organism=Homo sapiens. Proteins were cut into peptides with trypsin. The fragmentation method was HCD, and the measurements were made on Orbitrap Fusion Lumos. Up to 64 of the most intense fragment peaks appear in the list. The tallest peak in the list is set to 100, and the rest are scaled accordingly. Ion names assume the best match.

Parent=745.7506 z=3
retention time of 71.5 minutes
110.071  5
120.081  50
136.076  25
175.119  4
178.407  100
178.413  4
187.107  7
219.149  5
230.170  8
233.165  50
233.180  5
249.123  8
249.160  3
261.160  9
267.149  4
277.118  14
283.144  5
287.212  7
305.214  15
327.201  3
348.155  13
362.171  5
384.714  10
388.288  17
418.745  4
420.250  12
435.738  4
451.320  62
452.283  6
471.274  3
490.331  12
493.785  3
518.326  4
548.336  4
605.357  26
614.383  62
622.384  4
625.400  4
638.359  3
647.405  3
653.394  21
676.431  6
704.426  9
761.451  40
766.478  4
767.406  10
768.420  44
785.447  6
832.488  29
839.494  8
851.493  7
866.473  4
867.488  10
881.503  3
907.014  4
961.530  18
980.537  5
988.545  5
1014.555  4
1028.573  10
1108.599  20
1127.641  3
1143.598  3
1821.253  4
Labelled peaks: {"451.320": "y(1)+", "614.383": "y(2)+", "761.451": "y(3)+", "832.488": "y(4)+", "961.530": "y(5)+", "1108.599": "y(6)+", "261.160": "b(2)+", "1028.573": "b(6)+", "1127.641": "b(7)+", "233.165": "a(2)+", "249.123": "int FE-CO", "277.118": "int FE", "348.155": "int FEA", "362.171": "int DVF", "490.331": "int GK(tmtpro)", "548.336": "int K(tmtpro)D", "605.357": "int GK(tmtpro)D", "647.405": "int K(tmtpro)DV", "653.394": "int YGK(tmtpro)", "704.426": "int GK(tmtpro)DV", "766.478": "int IYGK(tmtpro)", "768.420": "int YGK(tmtpro)D", "120.081": "F immonium", "136.076": "Y immonium", "305.214": "cleaved tag"}
Peptide matches:
1) FIYGK(tmtpro)DVFEAFYK(tmtpro) | secure, 99%
Molecular formula: C98[13C]14H161N17[15N]4O26 | Calculated monoisotopic mass: 2234.2273 Da | Error: +1.2 ppm | Measured neutral mass: 2234.230 Da | Order not shown by the fragments: F1-I2, Y3-D6